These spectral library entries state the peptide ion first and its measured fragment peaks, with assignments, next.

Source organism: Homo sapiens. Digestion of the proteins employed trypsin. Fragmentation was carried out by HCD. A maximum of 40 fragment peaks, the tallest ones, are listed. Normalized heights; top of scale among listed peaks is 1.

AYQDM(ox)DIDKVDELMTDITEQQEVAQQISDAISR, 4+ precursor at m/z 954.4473
136.08=0.076 "imm Y"
175.12=0.080 "y1"
200.10=0.084 "int(AQ)"
207.11=0.104 "a2"
235.11=0.065 "b2"
240.10=0.177 "int(EQ-H2O)"
257.12=0.118 "int(QQ)"
258.11=0.109 "int(EQ)"
262.15=0.397 "y2"
328.16=0.066 "int(AQQ)"
369.14=0.090
375.24=0.127 "y3"
386.17=0.088 "int(EQQ)"
446.27=0.324 "y4"
500.27=0.122 "y9-H2O++"
561.30=0.251 "y5"
616.26=0.069
648.33=1.000 "y6"
655.78=0.088 "b11++"
715.33=0.072
720.30=0.246 "b12++"
761.42=0.675 "y7"
762.85=0.065
776.85=0.230 "b13++"
842.37=0.076 "b14++"
853.34=0.070 "b7"
872.45=0.112 "y8-NH3"
889.47=0.503 "y8"
941.40=0.101 "b16-H2O++"
950.40=0.182 "b16++"
1000.51=0.170 "y9-NH3"
1017.53=0.448 "y9"
1071.55=0.077 "y10-NH3"
1088.57=0.743 "y10"
1187.64=0.243 "y11"
1195.53=0.114 "b10"
1310.56=0.070 "b11"
1316.68=0.131 "y12"
1439.60=0.125 "b12"
1552.69=0.113 "b13"
ID confidence: high, 99%

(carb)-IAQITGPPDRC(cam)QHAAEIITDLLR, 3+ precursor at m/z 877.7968
129.10=0.374 "a1"
157.10=0.325 "b1"
175.12=0.165 "y1"
185.13=0.062
200.10=0.223 "int(AQ)"
214.15=0.058
228.13=0.297 "b2"
245.16=0.188
313.19=0.241 "int(AQI)"
339.17=0.065 "b3-NH3"
356.19=0.387 "b3"
401.29=0.316 "y3"
469.28=0.099 "b4"
617.36=0.072 "y5"
717.33=0.045
730.44=0.110 "y6"
843.53=0.116 "y7"
848.45=0.137 "y14++"
954.99=0.065
972.57=0.103 "y8"
994.51=0.053 "y17-NH3++"
1003.02=0.219 "y17++"
1003.52=0.367 "y17++ isotope"
1023.02=0.053 "y18-NH3++"
1031.53=0.328 "y18++"
1032.03=0.521 "y18++ isotope"
1043.61=0.228 "y9"
1060.54=0.051
1073.54=0.077 "y19-NH3++"
1074.04=0.111 "y19-NH3++ isotope"
1082.05=0.589 "y19++"
1082.55=1.000 "y19++ isotope"
1114.64=0.155 "y10"
1138.59=0.209 "y20++"
1139.09=0.413 "y20++ isotope"
1194.61=0.064
1202.62=0.050 "y21++"
1203.12=0.099 "y21++ isotope"
1238.14=0.062 "y22++"
1238.64=0.150 "y22++ isotope"
ID confidence: high, 99%

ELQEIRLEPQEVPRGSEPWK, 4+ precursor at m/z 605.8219
101.07=0.361 "imm Q"
102.06=0.417 "a1"
104.05=0.201
110.07=0.111
120.08=0.440
129.10=0.394 "y1-H2O"
130.09=0.278 "y1-NH3"
133.09=0.301
136.08=0.223
147.11=0.579 "y1"
159.09=0.110 "imm W"
185.17=0.099
187.11=0.249
187.14=0.357
197.13=0.600 "int(VP)"
199.18=0.794
200.14=0.105
215.14=0.796 "a2"
225.12=0.252 "b2-H2O"
226.12=0.110 "int(PQ)"
227.18=0.389
241.08=0.102
353.18=0.444 "b3-H2O"
399.24=0.106 "int(EIR)"
430.25=0.123 "y3"
470.58=0.203 "y12+++"
470.91=0.351
528.29=0.236 "y9++"
592.81=0.106 "y10++"
603.32=0.489 "y15+++"
641.02=0.740 "y16+++"
656.84=0.127 "y11++"
684.03=0.526 "y17+++"
684.37=0.911 "y17+++ isotope"
705.36=1.000 "y12++"
715.36=0.266
721.38=0.645
726.72=0.768 "y18+++"
874.95=0.290
956.48=0.105
ID confidence: high, 99%